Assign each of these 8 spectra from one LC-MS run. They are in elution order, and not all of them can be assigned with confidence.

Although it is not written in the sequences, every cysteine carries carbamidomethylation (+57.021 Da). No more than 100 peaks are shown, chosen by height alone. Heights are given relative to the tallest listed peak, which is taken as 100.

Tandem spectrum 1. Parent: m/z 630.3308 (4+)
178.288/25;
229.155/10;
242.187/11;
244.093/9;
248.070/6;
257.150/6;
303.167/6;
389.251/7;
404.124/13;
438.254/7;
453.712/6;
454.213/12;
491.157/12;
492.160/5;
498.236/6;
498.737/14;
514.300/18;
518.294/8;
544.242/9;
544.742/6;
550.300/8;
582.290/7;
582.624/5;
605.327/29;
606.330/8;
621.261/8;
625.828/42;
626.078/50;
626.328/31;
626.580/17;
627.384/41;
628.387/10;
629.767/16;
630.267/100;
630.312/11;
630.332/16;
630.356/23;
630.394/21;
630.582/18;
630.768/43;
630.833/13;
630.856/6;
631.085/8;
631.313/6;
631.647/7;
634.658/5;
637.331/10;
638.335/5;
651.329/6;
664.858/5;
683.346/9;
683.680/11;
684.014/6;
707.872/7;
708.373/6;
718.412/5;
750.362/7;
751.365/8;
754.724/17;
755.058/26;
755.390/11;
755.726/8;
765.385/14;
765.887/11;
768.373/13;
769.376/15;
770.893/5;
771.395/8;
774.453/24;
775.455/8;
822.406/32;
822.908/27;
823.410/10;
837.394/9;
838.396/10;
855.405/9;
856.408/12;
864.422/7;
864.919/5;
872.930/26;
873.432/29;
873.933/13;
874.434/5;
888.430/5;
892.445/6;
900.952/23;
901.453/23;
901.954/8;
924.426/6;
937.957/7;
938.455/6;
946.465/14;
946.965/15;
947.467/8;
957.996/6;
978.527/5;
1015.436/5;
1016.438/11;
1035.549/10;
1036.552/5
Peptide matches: unknown

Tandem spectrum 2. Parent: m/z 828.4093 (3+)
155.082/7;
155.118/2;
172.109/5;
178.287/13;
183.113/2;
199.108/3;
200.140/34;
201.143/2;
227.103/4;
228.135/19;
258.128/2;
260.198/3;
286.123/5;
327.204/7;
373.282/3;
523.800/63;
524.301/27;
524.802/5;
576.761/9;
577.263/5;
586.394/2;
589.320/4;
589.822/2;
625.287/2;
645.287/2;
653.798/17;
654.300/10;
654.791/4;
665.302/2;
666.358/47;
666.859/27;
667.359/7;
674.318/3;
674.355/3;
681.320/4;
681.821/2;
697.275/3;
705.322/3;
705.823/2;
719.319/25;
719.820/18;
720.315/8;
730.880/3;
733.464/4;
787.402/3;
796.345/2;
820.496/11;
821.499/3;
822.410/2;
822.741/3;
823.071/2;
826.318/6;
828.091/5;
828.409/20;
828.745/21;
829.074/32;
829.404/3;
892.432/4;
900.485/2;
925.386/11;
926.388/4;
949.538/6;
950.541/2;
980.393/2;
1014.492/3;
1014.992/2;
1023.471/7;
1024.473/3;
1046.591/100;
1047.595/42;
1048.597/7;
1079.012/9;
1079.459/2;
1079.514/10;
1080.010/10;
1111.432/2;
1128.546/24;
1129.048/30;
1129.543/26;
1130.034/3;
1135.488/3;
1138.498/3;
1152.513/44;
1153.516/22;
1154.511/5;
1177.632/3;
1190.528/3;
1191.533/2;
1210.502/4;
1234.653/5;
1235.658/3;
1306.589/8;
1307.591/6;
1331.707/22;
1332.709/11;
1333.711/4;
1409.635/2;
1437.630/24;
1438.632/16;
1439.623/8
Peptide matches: unassigned

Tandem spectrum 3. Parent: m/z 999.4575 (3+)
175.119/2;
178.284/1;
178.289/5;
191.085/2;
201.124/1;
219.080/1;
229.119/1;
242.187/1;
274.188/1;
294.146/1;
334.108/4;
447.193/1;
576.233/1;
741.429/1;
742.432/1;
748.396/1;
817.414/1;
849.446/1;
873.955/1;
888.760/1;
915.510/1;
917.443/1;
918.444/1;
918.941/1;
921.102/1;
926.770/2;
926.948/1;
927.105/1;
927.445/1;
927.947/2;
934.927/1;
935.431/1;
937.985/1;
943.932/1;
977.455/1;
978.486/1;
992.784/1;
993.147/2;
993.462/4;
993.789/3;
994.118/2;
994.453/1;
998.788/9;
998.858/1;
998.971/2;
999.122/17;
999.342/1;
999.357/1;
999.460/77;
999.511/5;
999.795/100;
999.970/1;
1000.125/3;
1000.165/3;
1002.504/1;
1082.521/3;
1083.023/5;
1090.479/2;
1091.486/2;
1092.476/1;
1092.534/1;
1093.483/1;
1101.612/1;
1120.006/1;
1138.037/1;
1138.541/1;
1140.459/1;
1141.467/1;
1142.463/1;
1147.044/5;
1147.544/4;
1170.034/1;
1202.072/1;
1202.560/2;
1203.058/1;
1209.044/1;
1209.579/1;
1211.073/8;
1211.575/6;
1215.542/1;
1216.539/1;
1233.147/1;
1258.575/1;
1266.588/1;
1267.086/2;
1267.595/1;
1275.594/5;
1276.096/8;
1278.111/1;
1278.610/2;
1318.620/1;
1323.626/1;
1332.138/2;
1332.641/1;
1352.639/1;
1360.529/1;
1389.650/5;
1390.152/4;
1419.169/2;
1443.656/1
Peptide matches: {"SMDLEQECEQLREE[Methyl]LNETNSE[Methyl]TKR": "low", "SMDLEQECEQLRE[Methyl]ELNETNSE[Methyl]TKR": "very low", "SMDLEQECEQLR[Methyl]EELNETNSE[Methyl]TKR": "very low", "SMDLEQECEQLREE[Methyl]LNETNSETK[Methyl]R": "very low"}
Protein's organism: Escherichia coli
Annotation (best match): [(999.80, "prec 3+ M+1"), (999.46, "prec 3+"), (1211.07, "y19 2+"), (1276.10, "y20 2+ M+1"), (1211.58, "y19 2+ M+1"), (1275.59, "y20 2+"), (1147.04, "y18 2+"), (1389.65, "y22 2+"), (1083.02, "y17 2+ M+1"), (334.11, "b3"), (993.46, "prec-H2O 3+"), (1147.54, "y18 2+ M+1"), (1390.15, "y22 2+ M+1"), (1082.52, "y17 2+"), (993.79, "prec-H2O 3+ M+1"), (1000.13, "prec 3+ M+2"), (994.12, "prec-H2O 3+ M+2"), (1332.14, "y21 2+"), (175.12, "y1"), (1202.56, "y19-NH3 2+"), (191.09, "a2"), (926.77, "y22 3+"), (1267.09, "y20-H2O 2+ M+1"), (1332.64, "y21 2+ M+1"), (219.08, "b2"), (1266.59, "y20-H2O 2+"), (1203.06, "y19-NH3 2+ M+1"), (817.41, "y13 2+"), (1092.53, "y9"), (927.45, "y22 3+ M+2"), (1138.04, "y18-H2O 2+"), (447.19, "b4"), (849.45, "y7"), (937.99, "y15 2+"), (927.11, "y22 3+ M+1"), (1138.54, "y18-H2O 2+ M+1"), (1202.07, "y19-H2O 2+"), (1002.50, "y16 2+"), (994.45, "prec-H2O 3+ M+3"), (873.96, "y14 2+"), (201.12, "internal DL-CO"), (978.49, "y8"), (229.12, "internal DL"), (576.23, "b5"), (748.40, "y6"), (1267.60, "y20-H2O 2+ M+2"), (1323.63, "y21-NH3 2+")]

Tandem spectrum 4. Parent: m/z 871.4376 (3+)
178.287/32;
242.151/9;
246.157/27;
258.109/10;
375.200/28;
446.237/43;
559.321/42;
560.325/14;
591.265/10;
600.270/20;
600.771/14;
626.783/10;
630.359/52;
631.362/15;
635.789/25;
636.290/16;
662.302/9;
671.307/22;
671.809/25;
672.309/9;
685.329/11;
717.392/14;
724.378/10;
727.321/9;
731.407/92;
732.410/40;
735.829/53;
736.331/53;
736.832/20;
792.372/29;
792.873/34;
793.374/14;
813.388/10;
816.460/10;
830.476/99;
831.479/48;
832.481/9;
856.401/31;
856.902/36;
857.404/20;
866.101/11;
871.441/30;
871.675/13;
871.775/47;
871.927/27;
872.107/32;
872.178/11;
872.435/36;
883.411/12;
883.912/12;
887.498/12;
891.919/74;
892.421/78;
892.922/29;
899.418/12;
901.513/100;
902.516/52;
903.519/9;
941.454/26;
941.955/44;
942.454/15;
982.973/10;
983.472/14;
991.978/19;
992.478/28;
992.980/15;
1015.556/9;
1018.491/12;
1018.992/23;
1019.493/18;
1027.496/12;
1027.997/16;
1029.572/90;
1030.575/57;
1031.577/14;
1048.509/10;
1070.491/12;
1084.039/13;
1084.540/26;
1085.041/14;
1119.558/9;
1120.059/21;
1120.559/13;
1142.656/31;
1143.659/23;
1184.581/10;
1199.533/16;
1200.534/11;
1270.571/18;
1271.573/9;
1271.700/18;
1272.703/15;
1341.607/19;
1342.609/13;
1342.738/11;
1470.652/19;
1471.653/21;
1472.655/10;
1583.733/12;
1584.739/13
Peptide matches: {"ERQE[Methyl]QQEQEAAELQAVTAIAEGR[Methyl]": "low", "ERQE[Methyl]QQEQEAAELQAVTAIAE[Methyl]GR": "very low", "E[Methyl]RQEQQEQEAAELQAVTAIAEGR[Methyl]": "very low"}
Annotation (best match): [(901.51, "y9"), (830.48, "y8"), (731.41, "y7"), (1029.57, "y10"), (892.42, "b15 2+ M+1"), (891.92, "b15 2+"), (1030.58, "y10 M+1"), (736.33, "b12 2+ M+1"), (735.83, "b12 2+"), (902.52, "y9 M+1"), (630.36, "y6"), (831.48, "y8 M+1"), (871.78, "prec 3+ M+1"), (941.96, "b16 2+ M+1"), (446.24, "y4"), (559.32, "y5"), (732.41, "y7 M+1"), (856.90, "b14 2+ M+1"), (872.44, "prec 3+ M+3"), (792.87, "b13 2+ M+1"), (872.11, "prec 3+ M+2"), (856.40, "b14 2+"), (1142.66, "y11"), (871.44, "prec 3+"), (792.37, "b13 2+"), (892.92, "b15 2+ M+2"), (375.20, "y3"), (992.48, "b17 2+ M+1"), (246.16, "y2"), (941.45, "b16 2+"), (1084.54, "b19 2+ M+1"), (635.79, "b10 2+"), (671.81, "b11 2+ M+1"), (1143.66, "y11 M+1"), (1018.99, "b18-NH3 2+"), (671.31, "b11 2+"), (1471.65, "b12 M+1"), (1120.06, "b20 2+ M+1"), (600.27, "b9 2+"), (736.83, "b12 2+ M+2"), (857.40, "b14 2+ M+2"), (1470.65, "b12"), (1341.61, "b11"), (991.98, "b17 2+"), (1271.70, "y12"), (1019.49, "b18-NH3 2+ M+1"), (1270.57, "b10"), (1199.53, "b9"), (636.29, "b10 2+ M+1"), (1028.00, "b18 2+ M+1"), (992.98, "b17 2+ M+2"), (1272.70, "y12 M+1"), (942.45, "b16 2+ M+2"), (631.36, "y6 M+1"), (560.33, "y5 M+1"), (1085.04, "b19 2+ M+2"), (793.37, "b13 2+ M+2"), (1031.58, "y10 M+2"), (600.77, "b9 2+ M+1"), (983.47, "b17-NH3 2+"), (1342.61, "b11 M+1"), (1084.04, "b19 2+"), (1120.56, "b20 2+ M+2"), (1584.74, "b13 M+1"), (883.41, "b15-NH3 2+"), (883.91, "b15-NH3 2+ M+1"), (1583.73, "b13"), (1027.50, "b18 2+"), (1018.49, "b18-H2O 2+"), (1070.49, "b8"), (685.33, "b5"), (1342.74, "y13"), (1200.53, "b9 M+1"), (591.27, "b9-H2O 2+"), (626.78, "b10-H2O 2+"), (813.39, "b6"), (258.11, "internal QE"), (1472.66, "b12 M+2"), (982.97, "b17-H2O 2+"), (727.32, "b12-NH3 2+"), (662.30, "b11-H2O 2+"), (242.15, "internal LQ"), (1119.56, "b20 2+"), (1271.57, "b10 M+1"), (672.31, "b11 2+ M+2"), (903.52, "y9 M+2"), (832.48, "y8 M+2")]

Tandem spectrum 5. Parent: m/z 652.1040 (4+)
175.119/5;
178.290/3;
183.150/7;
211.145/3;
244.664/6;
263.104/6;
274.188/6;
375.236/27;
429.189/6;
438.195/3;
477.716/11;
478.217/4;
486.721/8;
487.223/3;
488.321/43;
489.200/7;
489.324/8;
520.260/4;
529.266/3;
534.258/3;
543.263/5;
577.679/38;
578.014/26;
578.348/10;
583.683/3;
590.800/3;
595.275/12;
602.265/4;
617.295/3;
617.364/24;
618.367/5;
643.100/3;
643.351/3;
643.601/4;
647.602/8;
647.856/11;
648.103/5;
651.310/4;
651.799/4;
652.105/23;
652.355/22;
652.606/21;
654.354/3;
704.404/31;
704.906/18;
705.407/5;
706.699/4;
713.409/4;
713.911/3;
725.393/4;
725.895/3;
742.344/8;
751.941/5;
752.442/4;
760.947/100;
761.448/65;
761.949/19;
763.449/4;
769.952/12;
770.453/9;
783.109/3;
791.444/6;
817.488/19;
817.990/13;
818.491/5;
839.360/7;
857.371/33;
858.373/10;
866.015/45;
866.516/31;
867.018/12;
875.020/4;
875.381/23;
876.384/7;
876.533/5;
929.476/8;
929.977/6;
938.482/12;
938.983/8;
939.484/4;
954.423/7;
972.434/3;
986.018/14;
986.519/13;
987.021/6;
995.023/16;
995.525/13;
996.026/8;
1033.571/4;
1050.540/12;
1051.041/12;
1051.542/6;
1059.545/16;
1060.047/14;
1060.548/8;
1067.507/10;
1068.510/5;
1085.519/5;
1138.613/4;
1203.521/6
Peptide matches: {"EEKPEFDPILLRPVD[Dehydrated]DLELTVR": "low", "EEKPEFDPILLRPVDD[Dehydrated]LELTVR": "low"}
Protein's organism: Escherichia coli
Annotation (best match): [(760.95, "y13 2+"), (761.45, "y13 2+ M+1"), (866.02, "y15 2+"), (488.32, "y4"), (577.68, "y15 3+"), (857.37, "b7-H2O"), (704.40, "y12 2+"), (866.52, "y15 2+ M+1"), (375.24, "y3"), (578.01, "y15 3+ M+1"), (617.36, "y5"), (652.11, "prec 4+"), (875.38, "b7"), (652.36, "prec 4+ M+1"), (652.61, "prec 4+ M+2"), (761.95, "y13 2+ M+2"), (817.49, "y14 2+"), (704.91, "y12 2+ M+1"), (995.02, "b17 2+"), (1059.55, "b18 2+"), (1060.05, "b18 2+ M+1"), (986.02, "b17-H2O 2+"), (817.99, "y14 2+ M+1"), (986.52, "b17-H2O 2+ M+1"), (995.53, "b17 2+ M+1"), (867.02, "y15 2+ M+2"), (1050.54, "b18-H2O 2+"), (1051.04, "b18-H2O 2+ M+1"), (595.28, "b5-H2O"), (938.48, "b16 2+"), (647.86, "y11 2+"), (477.72, "b8-H2O 2+"), (858.37, "b7-H2O M+1"), (1067.51, "b9-H2O"), (578.35, "y15 3+ M+2"), (929.48, "b16-H2O 2+"), (489.32, "y4 M+1"), (486.72, "b8 2+"), (938.98, "b16 2+ M+1"), (1060.55, "b18 2+ M+2"), (647.60, "prec-H2O 4+"), (996.03, "b17 2+ M+2"), (742.34, "b6-H2O"), (876.38, "b7 M+1"), (183.15, "internal PI-CO"), (954.42, "b8-H2O"), (489.20, "internal PEFD"), (244.66, "y4 2+"), (1051.54, "b18-H2O 2+ M+2"), (929.98, "b16-H2O 2+ M+1"), (987.02, "b17-H2O 2+ M+2"), (274.19, "y2"), (263.10, "internal FD"), (429.19, "b7-H2O 2+"), (618.37, "y5 M+1"), (1068.51, "b9-H2O M+1"), (1085.52, "b9"), (175.12, "y1"), (751.94, "y13-H2O 2+"), (818.49, "y14 2+ M+2"), (705.41, "y12 2+ M+2"), (543.26, "b9 2+"), (1138.61, "y10"), (725.39, "b12-H2O 2+"), (939.48, "b16 2+ M+2"), (706.70, "b18 3+"), (752.44, "y13-H2O 2+ M+1"), (478.22, "b8-H2O 2+ M+1"), (972.43, "b8"), (783.11, "y20 3+"), (534.26, "b9-H2O 2+"), (487.22, "b8 2+ M+1"), (725.90, "b12-H2O 2+ M+1"), (211.15, "internal PI"), (438.20, "b7 2+"), (590.80, "b10-H2O 2+")]

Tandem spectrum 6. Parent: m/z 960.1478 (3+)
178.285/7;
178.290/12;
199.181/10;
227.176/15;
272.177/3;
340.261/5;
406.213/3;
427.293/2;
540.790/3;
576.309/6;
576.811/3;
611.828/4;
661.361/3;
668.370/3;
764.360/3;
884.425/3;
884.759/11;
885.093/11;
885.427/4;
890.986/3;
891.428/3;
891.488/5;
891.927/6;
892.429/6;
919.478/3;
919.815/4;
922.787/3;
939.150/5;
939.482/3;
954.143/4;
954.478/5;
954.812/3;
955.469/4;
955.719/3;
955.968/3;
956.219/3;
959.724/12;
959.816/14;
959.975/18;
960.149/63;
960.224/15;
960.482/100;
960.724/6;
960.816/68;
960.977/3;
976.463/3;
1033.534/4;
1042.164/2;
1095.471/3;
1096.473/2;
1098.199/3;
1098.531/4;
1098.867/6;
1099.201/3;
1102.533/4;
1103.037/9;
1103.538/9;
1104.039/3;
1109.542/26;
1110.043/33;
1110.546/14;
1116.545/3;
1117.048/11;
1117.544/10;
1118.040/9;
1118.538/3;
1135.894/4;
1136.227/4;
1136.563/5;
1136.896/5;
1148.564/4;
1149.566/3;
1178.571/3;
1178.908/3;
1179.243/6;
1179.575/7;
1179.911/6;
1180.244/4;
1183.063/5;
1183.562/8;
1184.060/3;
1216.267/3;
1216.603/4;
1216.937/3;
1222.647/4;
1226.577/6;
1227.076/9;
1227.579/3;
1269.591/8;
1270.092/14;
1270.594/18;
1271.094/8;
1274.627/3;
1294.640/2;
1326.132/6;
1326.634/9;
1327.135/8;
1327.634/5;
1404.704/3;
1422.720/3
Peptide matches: {"ILLSSM[Oxidation]PGCAVTEVE[Methyl]IDGVLHEYSTK": "moderate", "ILLSSM[Oxidation]PGCAVTE[Methyl]VEIDGVLHEYSTK": "very low"}
Protein's organism: Escherichia coli
Annotation (best match): [(960.48, "prec 3+ M+1"), (960.82, "prec 3+ M+2"), (960.15, "prec 3+"), (1110.04, "y20 2+ M+1"), (1109.54, "y20 2+"), (1270.59, "y23 2+ M+1"), (227.18, "b2"), (1110.55, "y20 2+ M+2"), (1270.09, "y23 2+"), (885.09, "y24 3+ M+1"), (884.76, "y24 3+"), (199.18, "a2"), (1227.08, "y22 2+ M+1"), (1183.56, "y21 2+ M+1"), (1271.09, "y23 2+ M+2"), (1226.58, "y22 2+"), (954.48, "prec-H2O 3+ M+1"), (1183.06, "y21 2+"), (340.26, "b3"), (954.14, "prec-H2O 3+"), (885.43, "y24 3+ M+2"), (1033.53, "y9"), (1148.56, "y10"), (1184.06, "y21 2+ M+2"), (661.36, "b6"), (954.81, "prec-H2O 3+ M+2"), (1227.58, "y22 2+ M+2"), (764.36, "y6"), (1404.70, "y12"), (1149.57, "y10 M+1"), (427.29, "b4")]

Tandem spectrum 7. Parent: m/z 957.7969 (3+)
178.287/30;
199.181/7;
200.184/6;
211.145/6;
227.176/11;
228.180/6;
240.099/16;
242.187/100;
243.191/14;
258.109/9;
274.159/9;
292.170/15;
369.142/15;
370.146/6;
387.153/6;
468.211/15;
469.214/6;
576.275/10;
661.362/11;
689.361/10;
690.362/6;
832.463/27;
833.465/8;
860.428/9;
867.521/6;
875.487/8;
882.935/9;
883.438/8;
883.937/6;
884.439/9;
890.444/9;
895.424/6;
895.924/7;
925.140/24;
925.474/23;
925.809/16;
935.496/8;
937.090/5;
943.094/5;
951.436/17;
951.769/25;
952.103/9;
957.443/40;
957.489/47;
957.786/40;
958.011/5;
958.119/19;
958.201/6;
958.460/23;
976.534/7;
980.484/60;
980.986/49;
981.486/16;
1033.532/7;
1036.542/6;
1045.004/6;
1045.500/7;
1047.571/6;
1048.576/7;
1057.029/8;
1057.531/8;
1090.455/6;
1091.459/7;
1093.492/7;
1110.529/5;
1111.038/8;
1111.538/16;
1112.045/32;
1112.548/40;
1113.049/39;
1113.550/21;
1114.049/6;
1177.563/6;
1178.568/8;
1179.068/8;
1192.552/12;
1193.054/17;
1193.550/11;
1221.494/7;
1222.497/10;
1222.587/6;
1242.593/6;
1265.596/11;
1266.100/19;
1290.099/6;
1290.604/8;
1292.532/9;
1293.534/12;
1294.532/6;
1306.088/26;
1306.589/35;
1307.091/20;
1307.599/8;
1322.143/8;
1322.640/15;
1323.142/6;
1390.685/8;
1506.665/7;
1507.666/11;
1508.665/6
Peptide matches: no reliable match

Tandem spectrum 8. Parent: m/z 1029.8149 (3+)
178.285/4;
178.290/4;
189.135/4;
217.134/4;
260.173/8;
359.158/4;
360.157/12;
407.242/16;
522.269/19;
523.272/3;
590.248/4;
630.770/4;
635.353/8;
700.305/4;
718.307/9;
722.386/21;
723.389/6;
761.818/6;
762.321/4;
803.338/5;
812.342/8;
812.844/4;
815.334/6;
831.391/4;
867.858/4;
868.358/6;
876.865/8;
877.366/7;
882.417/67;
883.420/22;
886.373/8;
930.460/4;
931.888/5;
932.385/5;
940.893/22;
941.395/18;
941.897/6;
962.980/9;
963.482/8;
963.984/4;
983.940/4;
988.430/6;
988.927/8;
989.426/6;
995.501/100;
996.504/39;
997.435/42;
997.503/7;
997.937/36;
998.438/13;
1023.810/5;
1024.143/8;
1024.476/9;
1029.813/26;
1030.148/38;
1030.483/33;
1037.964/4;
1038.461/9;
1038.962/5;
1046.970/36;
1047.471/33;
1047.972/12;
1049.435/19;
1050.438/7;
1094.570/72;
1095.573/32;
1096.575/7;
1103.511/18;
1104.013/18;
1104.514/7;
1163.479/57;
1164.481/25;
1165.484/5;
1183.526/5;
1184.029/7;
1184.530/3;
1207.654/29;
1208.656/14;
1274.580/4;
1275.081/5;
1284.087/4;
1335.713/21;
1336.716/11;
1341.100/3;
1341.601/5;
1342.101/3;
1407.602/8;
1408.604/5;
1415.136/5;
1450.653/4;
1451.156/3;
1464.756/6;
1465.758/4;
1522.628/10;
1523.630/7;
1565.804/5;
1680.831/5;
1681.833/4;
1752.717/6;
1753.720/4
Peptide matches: {"YAEAQHDAYNPFDTEQLVICSLDFAR[Methyl]": "high"}
Protein's organism: Escherichia coli
Annotation: [(995.50, "y8"), (1094.57, "y9"), (882.42, "y7"), (1163.48, "b10"), (997.44, "b17 2+"), (996.50, "y8 M+1"), (1030.15, "prec 3+ M+1"), (997.94, "b17 2+ M+1"), (1046.97, "b18 2+"), (1030.48, "prec 3+ M+2"), (1047.47, "b18 2+ M+1"), (1095.57, "y9 M+1"), (1207.65, "y10"), (1029.81, "prec 3+"), (1164.48, "b10 M+1"), (883.42, "y7 M+1"), (940.89, "b16 2+"), (722.39, "y6"), (1335.71, "y11"), (522.27, "y4"), (1049.44, "b9"), (1104.01, "b19 2+ M+1"), (941.40, "b16 2+ M+1"), (1103.51, "b19 2+"), (407.24, "y3"), (1208.66, "y10 M+1"), (998.44, "b17 2+ M+2"), (360.16, "internal PFD"), (1047.97, "b18 2+ M+2"), (1336.72, "y11 M+1"), (1522.63, "b13"), (962.98, "y16 2+"), (1024.48, "prec-H2O 3+ M+2"), (1038.46, "b18-NH3 2+"), (718.31, "internal PFDTEQ"), (635.35, "y5"), (988.93, "b17-NH3 2+"), (963.48, "y16 2+ M+1"), (876.87, "b15 2+"), (260.17, "y2"), (1024.14, "prec-H2O 3+ M+1"), (812.34, "b14 2+"), (1407.60, "b12"), (886.37, "b8"), (1104.51, "b19 2+ M+2"), (997.50, "y8 M+2"), (877.37, "b15 2+ M+1"), (1523.63, "b13 M+1"), (1050.44, "b9 M+1"), (1184.03, "b20 2+ M+1"), (1096.58, "y9 M+2"), (1464.76, "y12"), (941.90, "b16 2+ M+2"), (1752.72, "b15"), (723.39, "y6 M+1"), (815.33, "b7"), (989.43, "b17-NH3 2+ M+1"), (868.36, "b8-H2O"), (761.82, "b13 2+"), (988.43, "b17-H2O 2+"), (1275.08, "b22-H2O 2+ M+1"), (1565.80, "y13"), (1023.81, "prec-H2O 3+"), (1038.96, "b18-NH3 2+ M+1"), (932.39, "b16-H2O 2+ M+1"), (1408.60, "b12 M+1"), (1165.48, "b10 M+2"), (803.34, "b14-H2O 2+"), (1183.53, "b20 2+"), (1680.83, "y14"), (1341.60, "b23 2+ M+1"), (931.89, "b16-H2O 2+"), (867.86, "b15-H2O 2+"), (189.14, "y1"), (1465.76, "y12 M+1"), (1753.72, "b15 M+1"), (630.77, "b11 2+"), (762.32, "b13 2+ M+1"), (1274.58, "b22-H2O 2+"), (590.25, "internal PFDTE"), (812.84, "b14 2+ M+1"), (1681.83, "y14 M+1"), (700.31, "b6"), (359.16, "internal TEQ"), (1037.96, "b18-H2O 2+"), (963.98, "y16 2+ M+2"), (1184.53, "b20 2+ M+2"), (1342.10, "b23 2+ M+2"), (523.27, "y4 M+1"), (1341.10, "b23 2+")]

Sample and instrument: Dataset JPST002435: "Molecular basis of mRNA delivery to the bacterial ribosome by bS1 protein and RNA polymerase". Organism(s): Escherichia coli. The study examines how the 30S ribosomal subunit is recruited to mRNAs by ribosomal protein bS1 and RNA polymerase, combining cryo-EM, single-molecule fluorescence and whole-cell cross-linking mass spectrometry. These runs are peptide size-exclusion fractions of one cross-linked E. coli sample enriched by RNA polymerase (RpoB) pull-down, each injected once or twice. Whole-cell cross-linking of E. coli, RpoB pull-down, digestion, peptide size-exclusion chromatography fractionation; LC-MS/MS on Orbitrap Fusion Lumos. Sample conditions: fraction: peptide SEC fraction 7. Proteins were subjected to digestion with trypsin. MS2 spectra: HCD, acquired on Orbitrap Fusion Lumos.